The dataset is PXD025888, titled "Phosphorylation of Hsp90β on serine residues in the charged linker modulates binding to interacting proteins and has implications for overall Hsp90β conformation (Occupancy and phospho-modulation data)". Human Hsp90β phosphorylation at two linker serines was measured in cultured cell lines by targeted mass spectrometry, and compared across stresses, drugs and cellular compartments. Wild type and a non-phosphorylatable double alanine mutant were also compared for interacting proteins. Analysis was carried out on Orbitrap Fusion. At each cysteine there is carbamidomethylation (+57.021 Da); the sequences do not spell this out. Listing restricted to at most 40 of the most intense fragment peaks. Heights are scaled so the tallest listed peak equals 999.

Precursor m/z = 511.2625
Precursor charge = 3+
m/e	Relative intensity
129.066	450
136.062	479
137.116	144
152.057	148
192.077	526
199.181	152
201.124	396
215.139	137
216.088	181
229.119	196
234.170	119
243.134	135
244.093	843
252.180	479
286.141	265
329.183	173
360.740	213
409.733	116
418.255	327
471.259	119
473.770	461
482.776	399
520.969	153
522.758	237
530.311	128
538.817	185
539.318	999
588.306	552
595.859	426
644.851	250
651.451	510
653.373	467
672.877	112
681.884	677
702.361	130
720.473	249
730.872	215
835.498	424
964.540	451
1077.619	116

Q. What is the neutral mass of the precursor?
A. 1530.766 Da, obtained as 3 × (m/z − 1.00728).

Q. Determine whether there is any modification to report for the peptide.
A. The answer is yes: phosphorylation on S8, a heavy SILAC label on K10, a heavy SILAC label on R11 and a heavy SILAC label on K13.

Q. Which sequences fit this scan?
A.
1. AGDLLEDS(ph)PK(+8)R(+10)PK(+8)	0.99

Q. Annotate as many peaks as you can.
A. 129.066 b2 | 137.116 y1-H2O | 201.124 internal DL-CO | 215.139 internal LE-CO | 229.119 internal DL | 234.170 y2-H2O | 243.134 internal LE | 244.093 b3 | 252.180 y2 | 286.141 internal GDL | 360.740 y6-H3PO4^2 | 409.733 y6^2 | 418.255 y7-H3PO4^2 | 482.776 y8-H3PO4^2 | 522.758 y8-H2O^2 | 539.318 y9-H3PO4^2 | 588.306 y9^2 | 595.859 y10-H3PO4^2 | 644.851 y10^2 | 651.451 y5 | 653.373 y11-H3PO4^2 | 681.884 y12-H3PO4^2 | 702.361 y11^2 | 720.473 y6-H3PO4 | 730.872 y12^2 | 835.498 y7-H3PO4 | 964.540 y8-H3PO4 | 1077.619 y9-H3PO4

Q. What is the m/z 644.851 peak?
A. m/z 644.851 is labelled y10^2, which refers to the last 10 residues (LLEDSPKRPK), charge 2+.

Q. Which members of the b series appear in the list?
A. b2 and b3.

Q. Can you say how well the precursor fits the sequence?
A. Compared with the calculated m/z (511.2624), the error amounts to +0.2 ppm.